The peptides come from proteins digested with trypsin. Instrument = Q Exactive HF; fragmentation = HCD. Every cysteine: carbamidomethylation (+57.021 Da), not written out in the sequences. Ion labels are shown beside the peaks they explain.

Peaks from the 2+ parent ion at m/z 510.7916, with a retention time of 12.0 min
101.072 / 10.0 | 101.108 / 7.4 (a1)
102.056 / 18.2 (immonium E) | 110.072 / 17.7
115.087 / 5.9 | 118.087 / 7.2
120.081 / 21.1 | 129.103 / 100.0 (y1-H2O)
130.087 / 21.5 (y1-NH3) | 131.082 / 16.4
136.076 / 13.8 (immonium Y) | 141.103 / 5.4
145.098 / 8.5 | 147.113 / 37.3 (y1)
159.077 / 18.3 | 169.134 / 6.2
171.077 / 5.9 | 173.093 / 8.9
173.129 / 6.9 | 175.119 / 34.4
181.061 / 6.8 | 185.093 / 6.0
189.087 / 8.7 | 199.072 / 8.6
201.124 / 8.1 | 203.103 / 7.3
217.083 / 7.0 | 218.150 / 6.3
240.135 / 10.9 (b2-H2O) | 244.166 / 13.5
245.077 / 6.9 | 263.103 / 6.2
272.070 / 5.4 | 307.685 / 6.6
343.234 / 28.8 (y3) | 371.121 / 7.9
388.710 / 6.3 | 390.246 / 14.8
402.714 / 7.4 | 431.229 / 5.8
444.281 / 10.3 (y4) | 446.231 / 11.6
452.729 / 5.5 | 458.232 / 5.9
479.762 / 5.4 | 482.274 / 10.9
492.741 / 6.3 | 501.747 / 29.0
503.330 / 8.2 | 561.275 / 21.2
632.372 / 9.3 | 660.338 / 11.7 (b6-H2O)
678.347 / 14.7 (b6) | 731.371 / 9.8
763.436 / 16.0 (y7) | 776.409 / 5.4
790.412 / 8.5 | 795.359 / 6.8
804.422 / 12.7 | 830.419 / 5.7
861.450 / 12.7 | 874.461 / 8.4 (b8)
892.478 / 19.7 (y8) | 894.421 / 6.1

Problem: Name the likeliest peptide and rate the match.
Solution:
#1 KEGYVTPVK 0.99